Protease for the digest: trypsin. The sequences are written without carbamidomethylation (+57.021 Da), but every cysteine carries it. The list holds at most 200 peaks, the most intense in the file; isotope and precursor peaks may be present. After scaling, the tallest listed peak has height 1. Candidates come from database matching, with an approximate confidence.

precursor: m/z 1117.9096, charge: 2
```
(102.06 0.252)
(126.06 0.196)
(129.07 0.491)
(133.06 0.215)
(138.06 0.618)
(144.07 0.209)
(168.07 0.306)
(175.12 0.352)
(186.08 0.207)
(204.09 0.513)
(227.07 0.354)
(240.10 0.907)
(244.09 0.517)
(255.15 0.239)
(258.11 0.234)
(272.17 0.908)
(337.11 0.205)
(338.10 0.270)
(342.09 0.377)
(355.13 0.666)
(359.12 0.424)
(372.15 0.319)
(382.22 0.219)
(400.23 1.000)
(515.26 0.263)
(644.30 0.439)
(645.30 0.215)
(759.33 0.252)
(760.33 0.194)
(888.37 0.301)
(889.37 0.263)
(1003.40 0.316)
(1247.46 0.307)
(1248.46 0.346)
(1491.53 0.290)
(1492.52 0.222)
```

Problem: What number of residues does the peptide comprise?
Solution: Peptide length = 18 residues.

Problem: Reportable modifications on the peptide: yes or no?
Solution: Negative.

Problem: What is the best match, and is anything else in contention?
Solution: {"EQDQDQDEDEDEDEDQPR": 0.99}

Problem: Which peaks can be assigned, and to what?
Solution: 400.23 y3, 272.17 y2, 240.10 b2-18, 355.13 b3-18, 244.09 int QD, 644.30 y5, 359.12 int DQD, 175.12 y1, 1248.46 y10+i, 372.15 int QDQ, 1003.40 y8, 1247.46 y10, 888.37 y7, 1491.53 y12, 515.26 y4, 889.37 y7+i, 102.06 a1, 759.33 y6, 255.15 y2-17, 258.11 b2, 382.22 y3-18, 645.30 y5+i, 760.33 y6+i

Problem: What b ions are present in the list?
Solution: b2.